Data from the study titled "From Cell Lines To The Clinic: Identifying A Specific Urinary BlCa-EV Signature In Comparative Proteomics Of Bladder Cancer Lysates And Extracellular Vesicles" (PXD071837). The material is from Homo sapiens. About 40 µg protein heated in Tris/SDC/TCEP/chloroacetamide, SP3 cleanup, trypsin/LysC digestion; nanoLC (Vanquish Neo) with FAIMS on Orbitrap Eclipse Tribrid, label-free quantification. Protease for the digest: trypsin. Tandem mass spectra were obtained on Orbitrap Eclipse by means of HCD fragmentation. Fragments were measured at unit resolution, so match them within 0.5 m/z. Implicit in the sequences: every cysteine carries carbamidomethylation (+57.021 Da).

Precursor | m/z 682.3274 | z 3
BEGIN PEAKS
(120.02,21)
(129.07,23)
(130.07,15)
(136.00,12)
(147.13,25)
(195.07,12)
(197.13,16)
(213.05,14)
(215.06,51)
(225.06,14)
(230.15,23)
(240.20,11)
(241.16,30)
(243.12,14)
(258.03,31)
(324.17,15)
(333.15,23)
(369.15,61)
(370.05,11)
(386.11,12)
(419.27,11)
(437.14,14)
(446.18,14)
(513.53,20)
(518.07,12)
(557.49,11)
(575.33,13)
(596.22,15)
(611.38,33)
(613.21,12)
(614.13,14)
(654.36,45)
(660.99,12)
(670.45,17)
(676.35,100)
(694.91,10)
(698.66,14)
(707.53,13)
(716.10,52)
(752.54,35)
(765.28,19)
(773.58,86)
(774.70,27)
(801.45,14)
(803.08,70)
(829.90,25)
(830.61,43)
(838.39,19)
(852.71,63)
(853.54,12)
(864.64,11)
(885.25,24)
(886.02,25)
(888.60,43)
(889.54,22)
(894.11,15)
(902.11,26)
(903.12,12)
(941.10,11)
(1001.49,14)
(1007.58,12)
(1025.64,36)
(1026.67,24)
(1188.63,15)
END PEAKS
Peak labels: 147.13 -> y1 +K; 518.07 -> y4 +ELE; 1001.49 -> y8; 613.21 -> y10^2 +SD[Cation:Na]; 694.91 -> y11^2 +Y; 752.54 -> y12^2 +D; 803.08 -> y13^2 +T; 852.71 -> y14^2 +V; 902.11 -> y15^2 +V; 243.12 -> b2 +EI; 129.07 -> y1-18; 225.06 -> b2-18; 941.10 -> b16-18^2; 215.06 -> a2; 324.17 -> b3-18 or y5^2; 676.35 -> precursor-18^3; 136.00 -> imm(Y)
Putative peptide: EIVVTDYSDQNLQELEK + a sodium ion in place of a proton (+21.982 Da) (site open)
ID confidence: fairly high